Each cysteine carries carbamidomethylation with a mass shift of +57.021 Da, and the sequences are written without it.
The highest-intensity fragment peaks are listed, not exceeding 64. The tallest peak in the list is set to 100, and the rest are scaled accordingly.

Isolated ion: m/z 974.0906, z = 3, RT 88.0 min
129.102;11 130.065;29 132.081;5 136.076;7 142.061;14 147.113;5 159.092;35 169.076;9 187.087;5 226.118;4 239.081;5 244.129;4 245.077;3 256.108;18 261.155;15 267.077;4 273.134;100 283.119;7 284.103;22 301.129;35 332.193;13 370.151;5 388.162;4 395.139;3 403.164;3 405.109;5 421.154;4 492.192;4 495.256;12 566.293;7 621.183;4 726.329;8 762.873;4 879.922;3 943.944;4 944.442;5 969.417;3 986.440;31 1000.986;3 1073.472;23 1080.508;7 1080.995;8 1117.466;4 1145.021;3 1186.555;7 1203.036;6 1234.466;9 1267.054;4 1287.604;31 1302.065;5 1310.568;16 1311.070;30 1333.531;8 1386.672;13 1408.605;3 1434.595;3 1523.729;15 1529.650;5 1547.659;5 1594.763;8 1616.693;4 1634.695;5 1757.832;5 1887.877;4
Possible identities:
1. NWSEDECIEYAHVTLSPYCAYANK: 0.99
PTMs: only the fixed ones
Formula: C128H182N32O43S2
Monoisotopic mass: 2919.2480 Da
Precursor error: +0.7 ppm
Annotated peaks: y1+ = 147.113; y2+ = 261.155; y3+ = 332.193; y4+ = 495.256; y5+ = 566.293; y6+ = 726.329; y8+ = 986.440; y9+ = 1073.472; y10+ = 1186.555; y11+ = 1287.604; y12+ = 1386.672; y13+ = 1523.729; y14+ = 1594.763; y15+ = 1757.832; y16++ = 943.944; y18++ = 1080.508; y19++ = 1145.021; y21++ = 1267.054; y22++ = 1310.568; b2+ = 301.129; b3+ = 388.162; y1-H2O+ = 129.102; y2-NH3+ = 244.129; y8-NH3+ = 969.417; y22-NH3++ = 1302.065; b2-H2O+ = 283.119; b2-NH3+ = 284.103; b3-H2O+ = 370.151; a2+ = 273.134; int(ED) = 245.077; int(YCA) = 395.139; int(WSE) = 403.164; int(DEC) = 405.109; int(PYC) = 421.154; int(PYCA) = 492.192; imm(Y) = 136.076; imm(W) = 159.092; y16++ iso1 = 944.442; y22++ iso1 = 1311.070

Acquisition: The digestion used trypsin. MS instrument: Orbitrap Exploris 480 | fragmentation: HCD.